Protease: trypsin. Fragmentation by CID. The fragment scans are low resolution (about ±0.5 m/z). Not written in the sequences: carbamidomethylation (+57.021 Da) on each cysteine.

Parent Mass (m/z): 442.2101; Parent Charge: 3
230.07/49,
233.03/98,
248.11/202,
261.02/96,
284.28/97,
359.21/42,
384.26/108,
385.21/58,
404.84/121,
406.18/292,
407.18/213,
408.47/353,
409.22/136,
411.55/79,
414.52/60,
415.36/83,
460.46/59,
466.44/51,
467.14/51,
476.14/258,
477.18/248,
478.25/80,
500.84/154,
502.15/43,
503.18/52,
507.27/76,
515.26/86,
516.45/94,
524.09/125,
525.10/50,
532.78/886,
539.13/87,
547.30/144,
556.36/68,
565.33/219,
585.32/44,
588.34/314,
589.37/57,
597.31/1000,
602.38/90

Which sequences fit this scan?
MENQM[Oxidation]KGLETK
Probability: 99%

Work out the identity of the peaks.
y_2-H2O (230.07), a_2 (233.03), y_2 (248.11), b_2 (261.02), y_3-H2O (359.21), y_8 2+ (476.14), b_4 (503.18), y_9 2+ (532.78), b_9 2+ (539.13), y_5 (547.30), y_10-H2O 2+ (588.34), y_10 2+ (597.31)